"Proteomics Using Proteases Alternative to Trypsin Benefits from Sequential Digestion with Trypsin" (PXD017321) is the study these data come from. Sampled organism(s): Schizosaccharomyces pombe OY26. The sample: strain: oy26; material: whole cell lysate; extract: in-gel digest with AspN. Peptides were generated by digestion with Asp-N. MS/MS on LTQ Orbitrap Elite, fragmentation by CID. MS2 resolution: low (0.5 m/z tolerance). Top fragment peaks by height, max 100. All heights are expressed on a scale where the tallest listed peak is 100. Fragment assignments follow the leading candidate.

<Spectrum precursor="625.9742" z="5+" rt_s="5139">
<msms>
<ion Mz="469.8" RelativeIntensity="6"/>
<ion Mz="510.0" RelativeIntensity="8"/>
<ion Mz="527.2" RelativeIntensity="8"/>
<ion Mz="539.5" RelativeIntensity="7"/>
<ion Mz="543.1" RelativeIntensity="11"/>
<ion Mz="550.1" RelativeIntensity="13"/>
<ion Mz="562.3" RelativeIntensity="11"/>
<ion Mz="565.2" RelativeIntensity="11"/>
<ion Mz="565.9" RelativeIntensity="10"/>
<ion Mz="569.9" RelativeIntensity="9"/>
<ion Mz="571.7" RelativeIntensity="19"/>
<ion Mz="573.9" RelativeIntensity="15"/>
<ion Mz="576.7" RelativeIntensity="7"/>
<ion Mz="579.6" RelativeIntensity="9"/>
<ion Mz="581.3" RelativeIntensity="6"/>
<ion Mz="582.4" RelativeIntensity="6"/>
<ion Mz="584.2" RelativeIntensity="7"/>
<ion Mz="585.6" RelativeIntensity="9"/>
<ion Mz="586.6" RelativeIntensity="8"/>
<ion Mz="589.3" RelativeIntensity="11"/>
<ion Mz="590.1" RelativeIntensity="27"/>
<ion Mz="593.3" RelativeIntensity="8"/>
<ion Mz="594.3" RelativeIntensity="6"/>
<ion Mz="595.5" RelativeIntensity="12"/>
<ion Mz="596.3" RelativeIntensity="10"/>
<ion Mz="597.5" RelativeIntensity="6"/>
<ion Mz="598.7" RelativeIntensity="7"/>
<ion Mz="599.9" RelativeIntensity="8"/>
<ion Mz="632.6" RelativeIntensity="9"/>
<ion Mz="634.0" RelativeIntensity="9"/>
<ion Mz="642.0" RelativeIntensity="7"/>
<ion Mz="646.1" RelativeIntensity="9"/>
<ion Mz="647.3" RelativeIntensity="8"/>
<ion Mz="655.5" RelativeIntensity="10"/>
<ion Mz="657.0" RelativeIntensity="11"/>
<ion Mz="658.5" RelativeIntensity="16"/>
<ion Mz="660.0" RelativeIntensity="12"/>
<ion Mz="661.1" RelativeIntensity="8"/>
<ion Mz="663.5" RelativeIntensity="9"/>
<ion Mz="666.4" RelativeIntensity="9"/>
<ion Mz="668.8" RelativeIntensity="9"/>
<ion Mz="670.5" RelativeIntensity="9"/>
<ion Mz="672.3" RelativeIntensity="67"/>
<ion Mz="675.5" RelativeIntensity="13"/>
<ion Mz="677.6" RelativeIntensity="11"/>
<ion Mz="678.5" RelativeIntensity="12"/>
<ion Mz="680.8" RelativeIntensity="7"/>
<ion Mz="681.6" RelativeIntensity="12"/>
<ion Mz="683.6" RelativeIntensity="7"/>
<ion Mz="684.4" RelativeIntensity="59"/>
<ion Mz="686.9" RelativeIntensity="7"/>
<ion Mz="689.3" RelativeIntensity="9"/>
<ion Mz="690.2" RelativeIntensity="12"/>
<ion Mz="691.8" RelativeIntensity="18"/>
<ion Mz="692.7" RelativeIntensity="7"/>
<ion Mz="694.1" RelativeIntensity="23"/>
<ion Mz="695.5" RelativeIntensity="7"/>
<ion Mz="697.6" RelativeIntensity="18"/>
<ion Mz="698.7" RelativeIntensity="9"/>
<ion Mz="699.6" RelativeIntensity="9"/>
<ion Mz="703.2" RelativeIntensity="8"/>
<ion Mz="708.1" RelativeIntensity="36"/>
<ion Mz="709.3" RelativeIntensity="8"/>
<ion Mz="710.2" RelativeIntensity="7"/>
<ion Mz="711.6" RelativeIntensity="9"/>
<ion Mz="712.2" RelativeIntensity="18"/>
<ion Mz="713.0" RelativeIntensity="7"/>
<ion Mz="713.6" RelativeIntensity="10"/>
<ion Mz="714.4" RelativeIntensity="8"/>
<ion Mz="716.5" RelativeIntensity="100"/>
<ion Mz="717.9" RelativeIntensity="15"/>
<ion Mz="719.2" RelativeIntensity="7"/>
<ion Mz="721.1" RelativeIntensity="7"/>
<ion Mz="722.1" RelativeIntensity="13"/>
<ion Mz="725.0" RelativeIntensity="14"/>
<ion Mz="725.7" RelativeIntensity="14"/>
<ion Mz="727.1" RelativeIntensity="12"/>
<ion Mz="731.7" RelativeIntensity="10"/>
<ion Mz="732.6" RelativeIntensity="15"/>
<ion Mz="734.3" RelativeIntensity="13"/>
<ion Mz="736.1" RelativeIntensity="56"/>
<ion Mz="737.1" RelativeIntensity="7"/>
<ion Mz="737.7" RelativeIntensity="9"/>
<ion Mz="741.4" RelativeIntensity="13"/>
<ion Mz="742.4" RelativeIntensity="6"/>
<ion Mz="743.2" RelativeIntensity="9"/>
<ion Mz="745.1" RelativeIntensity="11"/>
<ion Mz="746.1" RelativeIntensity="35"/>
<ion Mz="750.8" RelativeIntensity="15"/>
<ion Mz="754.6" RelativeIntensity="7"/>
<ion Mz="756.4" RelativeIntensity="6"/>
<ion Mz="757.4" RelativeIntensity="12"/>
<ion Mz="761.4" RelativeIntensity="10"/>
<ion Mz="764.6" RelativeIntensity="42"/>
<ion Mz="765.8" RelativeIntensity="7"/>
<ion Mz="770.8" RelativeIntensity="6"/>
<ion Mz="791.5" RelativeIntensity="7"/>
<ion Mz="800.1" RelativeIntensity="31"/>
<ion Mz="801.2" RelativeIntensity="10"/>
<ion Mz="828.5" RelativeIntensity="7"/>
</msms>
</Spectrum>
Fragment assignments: y5 (562.3); y12^2 (708.1); y13^2 (764.6); b12^2 (736.1); b13^2 (800.1)
Ranked matches:
- DRIVRAFLIEEQKIVKQKLKQLSSQK, probability 0.85
Formula: C140H245N41O39
Theoretical neutral mass: 3124.8448 Da
Bond coverage: 4 of 25
From protein: Large ribosomal subunit protein eL34A (rpl3401, O42846)
Organism: Schizosaccharomyces pombe
Neutral mass: 3124.835 Da
Residues the ladder does not order: D1-Q12, V15-Q21, L22-K26